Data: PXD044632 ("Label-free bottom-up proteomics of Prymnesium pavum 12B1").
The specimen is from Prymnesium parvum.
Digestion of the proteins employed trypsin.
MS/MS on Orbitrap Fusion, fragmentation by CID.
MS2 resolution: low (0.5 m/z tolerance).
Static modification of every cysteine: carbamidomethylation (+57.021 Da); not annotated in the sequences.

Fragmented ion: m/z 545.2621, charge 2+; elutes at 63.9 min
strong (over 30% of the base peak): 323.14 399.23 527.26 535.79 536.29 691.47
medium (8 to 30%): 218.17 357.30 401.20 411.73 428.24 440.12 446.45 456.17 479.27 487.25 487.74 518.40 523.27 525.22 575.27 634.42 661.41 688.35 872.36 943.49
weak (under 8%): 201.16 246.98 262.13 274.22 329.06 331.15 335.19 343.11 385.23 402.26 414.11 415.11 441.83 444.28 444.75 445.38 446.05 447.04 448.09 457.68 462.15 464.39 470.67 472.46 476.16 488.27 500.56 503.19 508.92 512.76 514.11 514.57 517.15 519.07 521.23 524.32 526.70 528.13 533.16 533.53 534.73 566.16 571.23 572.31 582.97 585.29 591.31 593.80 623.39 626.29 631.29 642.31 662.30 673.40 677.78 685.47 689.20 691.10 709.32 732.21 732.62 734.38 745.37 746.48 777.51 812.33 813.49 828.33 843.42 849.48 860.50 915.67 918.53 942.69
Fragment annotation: parent-H2O++ 536.29; y7 691.47; b4 399.23; y2 218.17; b5 456.17; b9 872.36; b10 943.49; y4 446.45; a5 or y4-H2O 428.24; y6 634.42; b6-H2O 525.22; y8++ 411.73; y2-NH3 201.16; y7-H2O 673.40; b7-H2O 626.29
Proposed sequence: [-17.0265]-QVGMGSTDIAK
Conf.: very strong, 99%
Other contenders: none close
Modified residues: cyclisation to pyroglutamate on the N-terminus; Theoretical neutral mass: 1088.5172 Da; Error: -6.9 ppm; Bonds covered: 6 of 10; Taxon: Prymnesium parvum; Measured neutral mass: 1088.510 Da